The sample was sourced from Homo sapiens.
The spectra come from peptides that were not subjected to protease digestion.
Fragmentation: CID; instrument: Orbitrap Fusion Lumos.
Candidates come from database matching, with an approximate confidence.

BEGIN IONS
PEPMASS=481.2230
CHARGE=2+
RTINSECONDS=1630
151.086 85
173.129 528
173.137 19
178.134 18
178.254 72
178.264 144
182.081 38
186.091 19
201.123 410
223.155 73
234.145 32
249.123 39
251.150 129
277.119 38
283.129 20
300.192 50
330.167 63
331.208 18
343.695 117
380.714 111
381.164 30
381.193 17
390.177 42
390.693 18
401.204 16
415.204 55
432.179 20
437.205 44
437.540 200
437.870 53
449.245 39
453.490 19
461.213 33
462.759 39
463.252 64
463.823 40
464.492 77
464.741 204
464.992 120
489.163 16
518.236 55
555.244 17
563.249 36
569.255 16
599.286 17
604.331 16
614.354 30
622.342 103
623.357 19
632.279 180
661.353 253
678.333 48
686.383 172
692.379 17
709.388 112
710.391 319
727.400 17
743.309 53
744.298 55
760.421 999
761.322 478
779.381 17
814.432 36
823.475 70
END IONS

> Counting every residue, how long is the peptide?
It contains 9 residues.

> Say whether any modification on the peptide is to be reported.
No modification to report.

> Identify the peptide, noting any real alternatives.
SLENGAHAY, 99%

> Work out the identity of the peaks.
  173.129 a2
  182.081 y1
  201.123 b2
  330.167 b3
  381.164 y7 2+
  390.177 y3
  461.213 y4
  518.236 y5
  555.244 b6-NH3
  632.279 y6
  743.309 y7-H2O
  744.298 y7-NH3
  761.322 y7

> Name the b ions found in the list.
b2 and b3.